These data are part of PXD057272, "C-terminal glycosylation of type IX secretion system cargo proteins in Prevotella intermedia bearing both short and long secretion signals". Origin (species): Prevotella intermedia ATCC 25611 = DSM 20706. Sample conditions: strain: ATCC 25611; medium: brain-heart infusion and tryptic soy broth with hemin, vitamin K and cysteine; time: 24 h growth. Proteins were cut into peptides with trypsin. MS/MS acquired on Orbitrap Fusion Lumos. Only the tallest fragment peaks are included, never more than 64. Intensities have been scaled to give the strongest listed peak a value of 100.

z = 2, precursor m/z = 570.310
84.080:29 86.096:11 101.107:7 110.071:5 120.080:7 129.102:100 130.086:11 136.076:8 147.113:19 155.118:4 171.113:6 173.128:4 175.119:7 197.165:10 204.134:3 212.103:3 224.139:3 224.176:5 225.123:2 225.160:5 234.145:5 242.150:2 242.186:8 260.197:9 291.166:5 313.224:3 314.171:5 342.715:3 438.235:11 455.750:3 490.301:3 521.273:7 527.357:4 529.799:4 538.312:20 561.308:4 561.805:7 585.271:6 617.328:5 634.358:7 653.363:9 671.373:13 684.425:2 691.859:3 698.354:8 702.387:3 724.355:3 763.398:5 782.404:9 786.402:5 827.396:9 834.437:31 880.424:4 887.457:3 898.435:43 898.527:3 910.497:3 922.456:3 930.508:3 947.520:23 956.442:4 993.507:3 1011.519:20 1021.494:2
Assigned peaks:
147.113	y1 +K
234.145	y2 +S
291.166	y3 +G
438.235	y4 +F
585.271	y5 +M[Oxidation]
698.354	y6 +I
827.396	y7 +E
898.435	y8 +A
1011.519	y9 +L
242.186	b2 +KL
313.224	b3 +A
702.387	b6 +EIM[Oxidation]
993.507	b9 +FGS
129.102	y1-H2O
130.086	y1-NH3
521.273	y5-CH4SO
634.358	y6-CH4SO
763.398	y7-CH4SO
834.437	y8-CH4SO
880.424	y8-H2O
947.520	y9-CH4SO
224.176	b2-H2O
225.160	b2-NH3
101.107	a1
538.312	p-CH4SO(2+)
561.308	p-H2O(2+)
314.171	int LAE
84.080	K-NH3 immonium
86.096	L/I immonium
120.080	F immonium
What it could be:
  KLAEIM[Oxidation]FGSK - high
PTMs: oxidation on M6
Formula: C51H86N12O15S
Share of listed intensity explained: 72%
Bond coverage: 9 of 9
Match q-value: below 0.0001
Precursor neutral mass: 1138.605 Da